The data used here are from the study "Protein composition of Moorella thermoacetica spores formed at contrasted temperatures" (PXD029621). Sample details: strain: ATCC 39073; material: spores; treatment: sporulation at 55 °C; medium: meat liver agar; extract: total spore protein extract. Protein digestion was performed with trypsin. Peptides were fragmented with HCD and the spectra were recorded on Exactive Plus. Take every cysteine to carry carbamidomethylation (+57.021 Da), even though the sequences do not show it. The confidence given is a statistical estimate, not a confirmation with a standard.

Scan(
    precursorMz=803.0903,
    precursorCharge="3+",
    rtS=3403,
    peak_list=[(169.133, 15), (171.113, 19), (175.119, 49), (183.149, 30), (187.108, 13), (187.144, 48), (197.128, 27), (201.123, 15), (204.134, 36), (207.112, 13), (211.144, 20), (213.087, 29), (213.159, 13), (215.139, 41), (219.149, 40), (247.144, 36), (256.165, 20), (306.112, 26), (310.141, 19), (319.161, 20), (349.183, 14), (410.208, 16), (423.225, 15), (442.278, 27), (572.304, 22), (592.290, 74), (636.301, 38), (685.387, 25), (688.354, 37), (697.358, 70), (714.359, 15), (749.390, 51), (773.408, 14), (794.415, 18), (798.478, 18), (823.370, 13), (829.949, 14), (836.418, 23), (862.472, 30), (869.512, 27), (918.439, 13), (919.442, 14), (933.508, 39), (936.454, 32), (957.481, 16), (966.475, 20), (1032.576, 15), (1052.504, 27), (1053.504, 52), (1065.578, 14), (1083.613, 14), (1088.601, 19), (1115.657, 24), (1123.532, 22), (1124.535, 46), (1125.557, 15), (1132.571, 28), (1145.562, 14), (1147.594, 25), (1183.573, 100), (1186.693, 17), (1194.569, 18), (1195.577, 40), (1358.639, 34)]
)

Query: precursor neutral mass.
2406.249 Da, calculated as (m/z − 1.00728) × 3.

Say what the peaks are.
204.13 (y2 +GK); 319.16 (y3 +D); 636.30 (y6 +AM[+15.9949]V); 749.39 (y7 +I); 862.47 (y8 +I); 933.51 (y9 +A); 1032.58 (y10 +V); 1147.59 (y11 +D); 215.14 (b2 +IT); 936.45 (b8); 1132.57 (b10 +PV); 688.35 (b12(2+) +KD); 773.41 (b14(2+) +VA); 829.95 (b15(2+) +I); 187.11 (y2-NH3); 572.30 (y6-CH4SO); 310.14 (y6-NH3(2+)); 685.39 (y7-CH4SO); 798.48 (y8-CH4SO); 423.23 (y8-NH3(2+)); 869.51 (y9-CH4SO); 197.13 (b2-H2O); 918.44 (b8-H2O); 187.14 (a2); 919.44 (b8-H2O M+1)

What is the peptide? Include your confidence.
ITIDQNHNPVKDVAIIAM[+15.9949]VDGK, 0.99

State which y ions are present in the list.
y2, y3, y6, y7, y8, y9, y10 and y11.